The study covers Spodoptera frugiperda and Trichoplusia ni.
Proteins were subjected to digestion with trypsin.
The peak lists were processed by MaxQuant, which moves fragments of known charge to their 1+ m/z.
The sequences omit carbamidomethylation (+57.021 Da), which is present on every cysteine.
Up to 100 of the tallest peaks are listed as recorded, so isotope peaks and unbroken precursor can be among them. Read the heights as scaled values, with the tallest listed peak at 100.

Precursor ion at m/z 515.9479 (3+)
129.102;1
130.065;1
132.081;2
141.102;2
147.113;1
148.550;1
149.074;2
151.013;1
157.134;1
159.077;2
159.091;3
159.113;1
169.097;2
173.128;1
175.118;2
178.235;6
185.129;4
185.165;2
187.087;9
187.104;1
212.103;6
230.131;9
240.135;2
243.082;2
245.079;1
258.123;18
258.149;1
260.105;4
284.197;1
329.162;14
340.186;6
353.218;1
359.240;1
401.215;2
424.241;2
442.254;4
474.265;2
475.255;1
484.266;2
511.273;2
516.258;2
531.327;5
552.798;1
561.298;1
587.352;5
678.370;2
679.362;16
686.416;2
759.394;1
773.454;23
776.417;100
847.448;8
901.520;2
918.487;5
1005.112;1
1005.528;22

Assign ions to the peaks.
175.118: y1 +R, 511.273: y4 +HAQ, 679.362: y6 +PA, 340.186: y6++, 776.417: y7 +P, 847.448: y8 +A, 918.487: y9 +A, 1005.528: y10 +S, 552.798: y11++ +V, 258.123: b2 +AW, 329.162: b3 +A, 759.394: y7-NH3, 230.131: a2, 141.102: int(AP-CO), 157.134: int(AL-CO), 159.077: int(SA), 169.097: int(AP), 185.129: int(AL), 240.135: int(AAP), 284.197: int(ALV), 159.091: immonium W

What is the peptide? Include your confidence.
AWALVSAAPPAHAQR, probability 99%

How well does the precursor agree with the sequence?
The theoretical m/z is 515.9477, which gives an error of +0.4 ppm.

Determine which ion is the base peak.
The peak at m/z 776.417 belongs to y7, i.e. the last 7 residues (PPAHAQR), charge 1+.